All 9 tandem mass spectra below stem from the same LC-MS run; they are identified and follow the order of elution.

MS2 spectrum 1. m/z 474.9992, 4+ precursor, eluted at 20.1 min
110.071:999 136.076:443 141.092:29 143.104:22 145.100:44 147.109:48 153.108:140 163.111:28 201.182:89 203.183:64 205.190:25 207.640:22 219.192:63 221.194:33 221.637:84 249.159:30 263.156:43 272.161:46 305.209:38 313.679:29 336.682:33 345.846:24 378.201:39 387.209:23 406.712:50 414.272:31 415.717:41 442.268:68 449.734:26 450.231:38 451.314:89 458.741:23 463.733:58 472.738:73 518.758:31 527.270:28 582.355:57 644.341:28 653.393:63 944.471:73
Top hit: [iTRAQ8plex]-HTETGNHYAMK[iTRAQ8plex]
Probability: 99%
Matched intensity: 73%; Backbone bonds with an ion: 9 of 10; Order not fixed by the main ion series: H7-Y8
Fragment ions:
| m/z | ion |
|---|---|
| 451.31 | y(1) |
| 582.36 | y(2) |
| 653.39 | y(3) |
| 442.27 | b(1) |
| 221.64 | b(1)(2+) |
| 272.16 | b(2)(2+) |
| 336.68 | b(3)(2+) |
| 387.21 | b(4)(2+) |
| 415.72 | b(5)(2+) |
| 944.47 | b(6) |
| 472.74 | b(6)(2+) |
| 263.16 | b(2)-H2O(2+) |
| 378.20 | b(4)-H2O(2+) |
| 406.71 | b(5)-H2O(2+) |
| 463.73 | b(6)-H2O(2+) |
| 414.27 | a(1) |
| 110.07 | H immonium |
| 136.08 | Y immonium |
| 305.21 | intact tag |

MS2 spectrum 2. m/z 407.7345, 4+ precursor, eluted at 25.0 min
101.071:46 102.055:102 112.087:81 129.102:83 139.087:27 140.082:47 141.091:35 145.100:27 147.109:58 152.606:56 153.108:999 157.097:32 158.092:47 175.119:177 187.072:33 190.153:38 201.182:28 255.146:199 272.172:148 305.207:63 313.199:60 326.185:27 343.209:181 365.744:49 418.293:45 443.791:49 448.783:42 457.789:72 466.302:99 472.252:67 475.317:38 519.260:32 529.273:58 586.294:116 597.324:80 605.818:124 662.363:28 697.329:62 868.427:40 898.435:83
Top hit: [iTRAQ8plex]-LGVRPSQGGEAPR
Probability: 99%
Matched intensity: 54%; Backbone bonds with an ion: 10 of 12; Protein's organism: Capra hircus; Order not fixed by the main ion series: V3-R4, P5-S6
Fragment ions:
| m/z | ion |
|---|---|
| 175.12 | y(1) |
| 272.17 | y(2) |
| 343.21 | y(3) |
| 472.25 | y(4) |
| 529.27 | y(5) |
| 586.29 | y(6) |
| 898.44 | y(9) |
| 605.82 | y(12)(2+) |
| 418.29 | b(1) |
| 475.32 | b(2) |
| 365.74 | b(4)(2+) |
| 457.79 | b(6)(2+) |
| 158.09 | y(1)-NH3 |
| 255.15 | y(2)-NH3 |
| 326.19 | y(3)-NH3 |
| 697.33 | y(7)-NH3 |
| 519.26 | y(10)-NH3(2+) |
| 448.78 | b(6)-H2O(2+) |
| 129.10 | internal-GV-CO |
| 157.10 | internal-GV |
| 187.07 | internal-GE |
| 313.20 | internal-GVR |
| 101.07 | Q immonium |
| 102.06 | E immonium |
| 112.09 | R-NH3 immonium |

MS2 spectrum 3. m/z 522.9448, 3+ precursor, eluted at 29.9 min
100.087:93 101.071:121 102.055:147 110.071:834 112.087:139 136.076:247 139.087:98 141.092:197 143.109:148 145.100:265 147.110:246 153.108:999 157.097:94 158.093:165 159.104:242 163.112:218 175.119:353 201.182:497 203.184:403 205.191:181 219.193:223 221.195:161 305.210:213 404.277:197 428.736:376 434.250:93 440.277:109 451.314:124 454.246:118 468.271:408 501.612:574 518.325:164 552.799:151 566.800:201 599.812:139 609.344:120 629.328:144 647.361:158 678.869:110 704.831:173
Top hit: [iTRAQ8plex]-VNEAREELM[Oxidation]R
Probability: 90%
Matched intensity: 25%; Backbone bonds with an ion: 5 of 9; Order not fixed by the main ion series: A4-E7, L8-M9
Fragment ions:
| m/z | ion |
|---|---|
| 175.12 | y(1) |
| 404.28 | b(1) |
| 518.33 | b(2) |
| 647.36 | b(3) |
| 566.80 | b(7)(2+) |
| 158.09 | y(1)-NH3 |
| 629.33 | y(5)-CH4SO |
| 501.61 | precursor-CH4SO(3+) |
| 102.06 | E immonium |
| 112.09 | R-NH3 immonium |
| 305.21 | intact tag |

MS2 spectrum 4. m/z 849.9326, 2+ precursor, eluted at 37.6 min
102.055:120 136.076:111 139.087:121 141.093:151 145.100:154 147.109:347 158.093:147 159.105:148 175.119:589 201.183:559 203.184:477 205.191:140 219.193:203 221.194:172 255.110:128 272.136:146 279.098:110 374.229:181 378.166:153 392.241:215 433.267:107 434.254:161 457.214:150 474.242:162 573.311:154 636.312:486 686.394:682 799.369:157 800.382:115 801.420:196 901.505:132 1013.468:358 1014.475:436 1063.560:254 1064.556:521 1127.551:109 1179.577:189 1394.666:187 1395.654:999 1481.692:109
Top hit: [iTRAQ8plex]-SEDYVDIVQGNR
Probability: 99%
Matched intensity: 45%; Backbone bonds with an ion: 8 of 11; Order not fixed by the main ion series: E2-D3, Q9-N11
Fragment ions:
| m/z | ion |
|---|---|
| 175.12 | y(1) |
| 474.24 | y(4) |
| 573.31 | y(5) |
| 686.39 | y(6) |
| 801.42 | y(7) |
| 1063.56 | y(9) |
| 392.24 | b(1) |
| 636.31 | b(3) |
| 799.37 | b(4) |
| 1013.47 | b(6) |
| 158.09 | y(1)-NH3 |
| 272.14 | y(2)-NH3 |
| 457.21 | y(4)-NH3 |
| 378.17 | internal-DYV |
| 102.06 | E immonium |
| 136.08 | Y immonium |
| 1014.48 | b(6) 13C |

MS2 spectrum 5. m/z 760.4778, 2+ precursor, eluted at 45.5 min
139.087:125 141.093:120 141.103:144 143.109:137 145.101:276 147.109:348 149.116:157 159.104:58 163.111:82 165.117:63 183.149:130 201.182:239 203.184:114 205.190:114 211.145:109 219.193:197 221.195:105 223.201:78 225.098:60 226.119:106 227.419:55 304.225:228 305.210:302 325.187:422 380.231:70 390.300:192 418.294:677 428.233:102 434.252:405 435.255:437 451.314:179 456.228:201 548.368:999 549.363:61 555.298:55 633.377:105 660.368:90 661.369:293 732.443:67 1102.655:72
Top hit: [iTRAQ8plex]-IPLNMVPK[iTRAQ8plex]
Probability: 90%
Matched intensity: 36%; Backbone bonds with an ion: 3 of 7; Order not fixed by the main ion series: P2-V6
Fragment ions:
| m/z | ion |
|---|---|
| 451.31 | y(1) |
| 548.37 | y(2) |
| 1102.66 | y(7) |
| 418.29 | b(1) |
| 390.30 | a(1) |
| 325.19 | internal-PLN |
| 456.23 | internal-PLNM |
| 555.30 | internal-PLNMV |

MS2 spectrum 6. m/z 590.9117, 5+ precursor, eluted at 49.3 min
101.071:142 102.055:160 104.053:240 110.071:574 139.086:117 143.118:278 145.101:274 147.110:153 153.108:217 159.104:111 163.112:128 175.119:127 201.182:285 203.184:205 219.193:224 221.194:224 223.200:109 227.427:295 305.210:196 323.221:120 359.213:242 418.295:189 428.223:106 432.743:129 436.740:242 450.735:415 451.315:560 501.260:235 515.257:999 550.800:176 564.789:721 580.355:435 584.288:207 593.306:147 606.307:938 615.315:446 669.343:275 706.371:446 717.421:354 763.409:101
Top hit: [iTRAQ8plex]-ALC[Carbamidomethyl]NHEVTVTAIGIGDMFHEK[iTRAQ8plex]
Probability: 99%
Matched intensity: 64%; Backbone bonds with an ion: 11 of 20; Protein's organism: Capra hircus; Order not fixed by the main ion series: A1-N4, V9-I12, G13-I14, G15-M17
Fragment ions:
| m/z | ion |
|---|---|
| 451.32 | y(1) |
| 580.36 | y(2) |
| 717.42 | y(3) |
| 359.21 | y(3)(2+) |
| 432.74 | y(4)(2+) |
| 584.29 | y(7)(2+) |
| 669.34 | y(9)(2+) |
| 763.41 | b(4) |
| 450.74 | b(5)(2+) |
| 515.26 | b(6)(2+) |
| 564.79 | b(7)(2+) |
| 615.32 | b(8)(2+) |
| 606.31 | b(8)-H2O(2+) |
| 706.37 | b(10)-H2O(2+) |
| 102.06 | E immonium |
| 104.05 | M immonium |
| 110.07 | H immonium |
| 305.21 | intact tag |

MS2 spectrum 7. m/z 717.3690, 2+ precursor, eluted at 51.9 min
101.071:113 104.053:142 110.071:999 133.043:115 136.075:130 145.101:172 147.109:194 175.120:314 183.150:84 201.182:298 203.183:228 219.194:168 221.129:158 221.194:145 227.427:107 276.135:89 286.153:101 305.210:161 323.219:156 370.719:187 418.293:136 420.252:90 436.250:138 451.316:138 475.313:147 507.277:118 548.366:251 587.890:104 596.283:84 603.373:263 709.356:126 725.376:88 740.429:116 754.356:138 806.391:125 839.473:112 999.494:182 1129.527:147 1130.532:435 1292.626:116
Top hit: [iTRAQ8plex]-MC[Carbamidomethyl]LFAGFQR
Probability: 98%
Matched intensity: 19%; Backbone bonds with an ion: 5 of 8; Order not fixed by the main ion series: F4-A5, G6-Q8
Fragment ions:
| m/z | ion |
|---|---|
| 175.12 | y(1) |
| 507.28 | y(4) |
| 725.38 | y(6) |
| 436.25 | b(1) |
| 596.28 | b(2) |
| 709.36 | b(3) |
| 286.15 | y(2)-NH3 |
| 101.07 | Q immonium |
| 104.05 | M immonium |
| 133.04 | C(cam) immonium |

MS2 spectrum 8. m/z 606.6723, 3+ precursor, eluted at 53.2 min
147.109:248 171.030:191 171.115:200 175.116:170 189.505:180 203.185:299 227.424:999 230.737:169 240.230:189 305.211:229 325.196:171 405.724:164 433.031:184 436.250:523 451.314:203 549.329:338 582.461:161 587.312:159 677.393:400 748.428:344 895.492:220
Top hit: [iTRAQ8plex]-MLQAFLPDM[Oxidation]K[iTRAQ8plex]
Probability: 99%
Matched intensity: 42%; Backbone bonds with an ion: 7 of 9; Protein's organism: Capra hircus; Order not fixed by the main ion series: P7-M9
Fragment ions:
| m/z | ion |
|---|---|
| 451.31 | y(1) |
| 405.72 | y(4)(2+) |
| 436.25 | b(1) |
| 549.33 | b(2) |
| 677.39 | b(3) |
| 748.43 | b(4) |
| 895.49 | b(5) |
| 305.21 | intact tag |

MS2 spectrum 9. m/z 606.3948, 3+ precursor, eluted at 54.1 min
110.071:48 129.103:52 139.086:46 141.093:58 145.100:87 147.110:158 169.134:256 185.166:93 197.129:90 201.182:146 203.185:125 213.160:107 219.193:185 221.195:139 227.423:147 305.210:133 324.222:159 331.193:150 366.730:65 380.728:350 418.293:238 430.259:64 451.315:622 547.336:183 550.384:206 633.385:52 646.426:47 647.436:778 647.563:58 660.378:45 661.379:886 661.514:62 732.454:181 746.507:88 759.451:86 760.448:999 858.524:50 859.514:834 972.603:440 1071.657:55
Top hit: [iTRAQ8plex]-IENVVLVVPVK[iTRAQ8plex]
Probability: 99%
Matched intensity: 75%; Backbone bonds with an ion: 10 of 10; Order not fixed by the main ion series: none
Fragment ions:
| m/z | ion |
|---|---|
| 451.32 | y(1) |
| 550.38 | y(2) |
| 647.44 | y(3) |
| 324.22 | y(3)(2+) |
| 746.51 | y(4) |
| 418.29 | b(1) |
| 547.34 | b(2) |
| 661.38 | b(3) |
| 760.45 | b(4) |
| 859.51 | b(5) |
| 972.60 | b(6) |
| 1071.66 | b(7) |
| 633.39 | a(3) |
| 732.45 | a(4) |
| 169.13 | internal-VP-CO |
| 185.17 | internal-VL-CO |
| 197.13 | internal-VP |
| 213.16 | internal-VL |
| 305.21 | intact tag |

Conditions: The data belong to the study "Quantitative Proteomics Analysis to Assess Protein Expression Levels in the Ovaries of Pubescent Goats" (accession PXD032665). Taxon: Capra hircus. The sample: strain: Anhui white goat; material: ovary; itraq mix: prepubertal and pubertal ovaries. Cleavage enzyme: trypsin. The data come from Q Exactive HF.